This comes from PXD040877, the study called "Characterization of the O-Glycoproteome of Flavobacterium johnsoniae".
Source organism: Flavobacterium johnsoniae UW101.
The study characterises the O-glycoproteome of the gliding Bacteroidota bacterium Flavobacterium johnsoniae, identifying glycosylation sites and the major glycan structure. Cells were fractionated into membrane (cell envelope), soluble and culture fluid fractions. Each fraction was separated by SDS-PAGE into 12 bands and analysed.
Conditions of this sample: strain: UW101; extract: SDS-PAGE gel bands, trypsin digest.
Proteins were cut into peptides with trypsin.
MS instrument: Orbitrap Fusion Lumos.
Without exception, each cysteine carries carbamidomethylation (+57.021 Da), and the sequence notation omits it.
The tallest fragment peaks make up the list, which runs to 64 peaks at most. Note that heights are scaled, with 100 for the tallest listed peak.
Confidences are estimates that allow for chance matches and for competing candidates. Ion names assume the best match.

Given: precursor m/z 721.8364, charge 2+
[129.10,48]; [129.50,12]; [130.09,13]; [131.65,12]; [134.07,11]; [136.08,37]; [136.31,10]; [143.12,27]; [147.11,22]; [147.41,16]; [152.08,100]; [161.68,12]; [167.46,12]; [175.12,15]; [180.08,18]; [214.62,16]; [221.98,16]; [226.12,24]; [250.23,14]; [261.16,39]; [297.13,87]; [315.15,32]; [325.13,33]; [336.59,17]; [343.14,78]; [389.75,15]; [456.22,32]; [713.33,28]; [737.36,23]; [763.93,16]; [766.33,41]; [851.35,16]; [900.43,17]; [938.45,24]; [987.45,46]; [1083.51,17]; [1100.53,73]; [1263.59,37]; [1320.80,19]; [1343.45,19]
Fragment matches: 152.08 -> a_1, 343.14 -> b_2, 1100.53 -> y_9, 129.10 -> y_1-H2O, 987.45 -> y_8, 261.16 -> y_2, 1263.59 -> y_10, 136.08 -> immonium Y, 325.13 -> b_2-H2O, 315.15 -> a_2, 456.22 -> b_3, 713.33 -> parent-NH3++, 737.36 -> y_6, 147.11 -> y_1, 180.08 -> b_1, 1083.51 -> y_9-NH3, 130.09 -> y_1-NH3
Putative IDs:
  (ac)-HYLSYTNNFNK: 90%
Molecular formula: C66H91N17O20; Error: -3.0 ppm; Matched intensity: 59%; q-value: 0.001; Neutral mass: 1441.658 Da; Order not shown by the fragments: S4-Y5, T6-F9